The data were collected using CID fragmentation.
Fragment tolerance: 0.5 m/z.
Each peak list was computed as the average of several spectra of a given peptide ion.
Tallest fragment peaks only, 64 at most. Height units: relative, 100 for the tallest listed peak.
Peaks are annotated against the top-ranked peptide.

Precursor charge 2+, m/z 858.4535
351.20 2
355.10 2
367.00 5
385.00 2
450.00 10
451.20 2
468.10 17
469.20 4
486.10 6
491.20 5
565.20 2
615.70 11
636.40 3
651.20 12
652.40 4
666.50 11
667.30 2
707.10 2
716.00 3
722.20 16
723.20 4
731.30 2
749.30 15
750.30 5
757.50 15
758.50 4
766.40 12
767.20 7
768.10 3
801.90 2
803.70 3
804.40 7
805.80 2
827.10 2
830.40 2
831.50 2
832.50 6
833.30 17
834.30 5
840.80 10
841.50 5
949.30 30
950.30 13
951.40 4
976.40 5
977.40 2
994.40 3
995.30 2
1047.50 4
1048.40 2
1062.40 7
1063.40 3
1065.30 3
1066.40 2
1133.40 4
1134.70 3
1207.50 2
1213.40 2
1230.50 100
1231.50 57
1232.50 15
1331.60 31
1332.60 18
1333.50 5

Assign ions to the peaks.
y4 at 491.20, y5 at 651.20, y6 at 722.20, y8 at 949.30, y9 at 1062.40, y10 at 1133.40, y11 at 1230.50, y11 2+ at 615.70, y12 at 1331.60, y12 2+ at 666.50, y14 2+ at 766.40, y15 2+ at 801.90, b5 at 486.10, b10 at 994.40, y7-NH3 at 833.30, y14-H2O 2+ at 757.50, b5-H2O at 468.10, b6-H2O at 565.20, b7-H2O at 636.40, b8-H2O at 749.30, b10-H2O at 976.40, b11-H2O at 1047.50, b12-H2O at 1207.50, y6 isotope at 723.20, b8-H2O isotope at 750.30, y7-NH3 isotope at 834.30, y8 isotope at 950.30, b10 isotope at 995.30, y9 isotope at 1063.40, y11 isotope at 1231.50, y12 isotope at 1332.60

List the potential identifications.
- IATVTPAIVQAC[Carbamidomethyl]TQDK, probability 99%